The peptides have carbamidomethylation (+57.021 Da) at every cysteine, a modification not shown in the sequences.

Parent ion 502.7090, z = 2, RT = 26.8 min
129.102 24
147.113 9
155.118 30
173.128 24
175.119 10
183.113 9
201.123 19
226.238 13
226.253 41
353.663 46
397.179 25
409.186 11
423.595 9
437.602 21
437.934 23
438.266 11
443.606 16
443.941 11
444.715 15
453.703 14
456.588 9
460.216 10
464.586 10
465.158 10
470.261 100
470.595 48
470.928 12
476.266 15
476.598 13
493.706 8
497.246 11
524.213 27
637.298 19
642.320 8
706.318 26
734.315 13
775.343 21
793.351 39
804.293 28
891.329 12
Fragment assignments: {"y6-H3PO4++": 353.663, "y7-H3PO4": 793.351, "y6": 804.293, "y4": 524.213, "y6-H3PO4": 706.318, "y7-H3PO4++": 397.179, "a2": 173.128, "y5": 637.298, "b2": 201.123, "y7": 891.329, "y3": 409.186, "y1": 175.119, "y4-CH4SO": 460.216, "b2-H2O": 183.113, "precursor-H2O++": 493.706}
Candidates:
#1 LSS(ph)LDM(ox)SR - almost certain, 99%
Modified residues: phosphorylation on S3 and oxidation on M6 | Cleavages seen: 6 of 7 | Measured neutral mass: 1003.403 Da | Order taken from the database: M6-S7

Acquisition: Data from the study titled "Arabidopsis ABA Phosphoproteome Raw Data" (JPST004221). The sample analysed here came from Arabidopsis thaliana. The sample: strain: Col-0; genotype: wild type; material: root; treatment: abscisic acid (ABA); dose: 50 µM; time: 0 min; extract: phosphopeptide enrichment (HAMMOC). The sample was digested using trypsin. Note that the data were acquired on Q Exactive with HCD fragmentation.